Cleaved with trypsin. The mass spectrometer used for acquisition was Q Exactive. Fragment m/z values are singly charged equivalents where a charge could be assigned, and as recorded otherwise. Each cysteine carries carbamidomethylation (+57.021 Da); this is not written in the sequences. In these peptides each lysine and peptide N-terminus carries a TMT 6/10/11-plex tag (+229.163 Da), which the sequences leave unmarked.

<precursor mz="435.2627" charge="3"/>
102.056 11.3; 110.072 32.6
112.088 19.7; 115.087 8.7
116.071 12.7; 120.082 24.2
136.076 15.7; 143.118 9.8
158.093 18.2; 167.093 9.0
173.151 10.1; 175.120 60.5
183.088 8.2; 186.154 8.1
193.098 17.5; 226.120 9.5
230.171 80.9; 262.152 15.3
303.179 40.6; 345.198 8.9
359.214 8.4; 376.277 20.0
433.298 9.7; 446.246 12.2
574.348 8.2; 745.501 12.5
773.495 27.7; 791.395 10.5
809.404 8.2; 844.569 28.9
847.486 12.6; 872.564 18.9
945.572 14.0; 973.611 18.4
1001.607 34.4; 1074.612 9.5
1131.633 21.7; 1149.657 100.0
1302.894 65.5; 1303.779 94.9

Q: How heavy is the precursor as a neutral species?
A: 1302.766 Da. Working: subtract the proton mass 1.00728 from the m/z, then multiply by 3.

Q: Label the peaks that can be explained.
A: 175.120 y1 | 303.179 y2 | 945.572 y6 | 359.214 b1 | 773.495 b3 | 872.564 b4 | 1001.607 b5 | 158.093 y1-NH3 | 745.501 a3 | 844.569 a4 | 973.611 a5 | 1303.779 prec | 102.056 imm(E) | 112.088 imm(R-NH3) | 230.171 whole tag

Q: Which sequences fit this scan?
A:
  EGKVEQR (secure, 98%)

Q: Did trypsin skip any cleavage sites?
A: It contains 1, located after K3.

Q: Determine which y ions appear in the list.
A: y1, y2 and y6.

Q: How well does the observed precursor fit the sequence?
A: Since the calculated m/z is 435.2627, the error works out to +0.1 ppm.